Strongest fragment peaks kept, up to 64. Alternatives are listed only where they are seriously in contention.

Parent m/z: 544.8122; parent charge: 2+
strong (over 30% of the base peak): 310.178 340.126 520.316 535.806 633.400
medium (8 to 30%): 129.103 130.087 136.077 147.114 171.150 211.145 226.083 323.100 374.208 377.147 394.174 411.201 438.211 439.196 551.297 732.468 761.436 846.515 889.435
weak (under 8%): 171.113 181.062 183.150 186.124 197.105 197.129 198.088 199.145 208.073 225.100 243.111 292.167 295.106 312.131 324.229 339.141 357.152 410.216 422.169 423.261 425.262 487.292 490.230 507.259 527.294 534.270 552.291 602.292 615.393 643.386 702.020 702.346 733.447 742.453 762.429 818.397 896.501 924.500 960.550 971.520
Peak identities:
147.114 → y(1) +K
310.178 → y(2) +Y
423.261 → y(3) +L
520.316 → y(4) +P
633.400 → y(5) +L
732.468 → y(6) +V
846.515 → y(7) +N
960.550 → y(8) +N
243.111 → b(2) +QN
357.152 → b(3) +N
129.103 → y(1)-H2O
130.087 → y(1)-NH3
292.167 → y(2)-H2O
225.100 → b(2)-H2O
226.083 → b(2)-NH3
339.141 → b(3)-H2O
340.126 → b(3)-NH3
438.211 → b(4)-H2O
439.196 → b(4)-NH3
551.297 → b(5)-H2O
761.436 → b(7)-H2O
762.429 → b(7)-NH3
924.500 → b(8)-H2O
535.806 → precursor-H2O++
183.150 → internal-LP-CO
211.145 → internal-LP
324.229 → internal-LPL
374.208 → internal-PLY
487.292 → internal-LPLY
136.077 → Y immonium
Hits:
  QNNVLPLYK	99%
Modified residues: none; Formula: C50H81N13O14; Protein: Glycogenin-2 (GYG2, O15488); Protein positions: 288-296; Precursor neutral mass: 1087.610 Da; Order taken from the database: none

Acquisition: The sample comes from Homo sapiens. The spectra were recorded with HCD fragmentation.